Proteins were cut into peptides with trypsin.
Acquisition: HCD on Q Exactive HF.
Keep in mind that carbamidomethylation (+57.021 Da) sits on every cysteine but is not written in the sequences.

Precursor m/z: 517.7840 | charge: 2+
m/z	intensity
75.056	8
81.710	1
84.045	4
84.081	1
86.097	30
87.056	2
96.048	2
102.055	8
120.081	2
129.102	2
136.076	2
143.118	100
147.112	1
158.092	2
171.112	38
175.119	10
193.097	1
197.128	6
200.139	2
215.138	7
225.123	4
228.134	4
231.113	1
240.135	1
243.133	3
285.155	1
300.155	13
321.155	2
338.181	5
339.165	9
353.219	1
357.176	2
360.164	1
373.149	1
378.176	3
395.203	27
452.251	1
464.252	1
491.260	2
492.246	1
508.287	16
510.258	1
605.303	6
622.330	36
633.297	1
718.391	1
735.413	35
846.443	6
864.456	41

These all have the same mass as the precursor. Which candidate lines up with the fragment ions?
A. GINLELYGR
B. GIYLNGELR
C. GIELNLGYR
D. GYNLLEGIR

C; GIELNLGYR.

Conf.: 0.99
Peaks accounted for: 175.119 y1, 338.181 y2, 395.203 y3, 508.287 y4, 622.330 y5, 735.413 y6, 864.456 y7, 171.112 b2, 300.155 b3, 158.092 y1-NH3, 321.155 y2-NH3, 378.176 y3-NH3, 491.260 y4-NH3, 605.303 y5-NH3, 718.391 y6-NH3, 846.443 y7-H2O, 510.258 b5-NH3, 143.118 a2, 200.139 internal LN-CO, 215.138 internal IE-CO, 225.123 internal IE-H2O, 228.134 internal LN, 243.133 internal IE, 285.155 internal NLG, 339.165 internal ELN-H2O, 357.176 internal ELN, 84.045 imm E-H2O, 86.097 imm L/I, 87.056 imm N, 102.055 imm E, 136.076 imm Y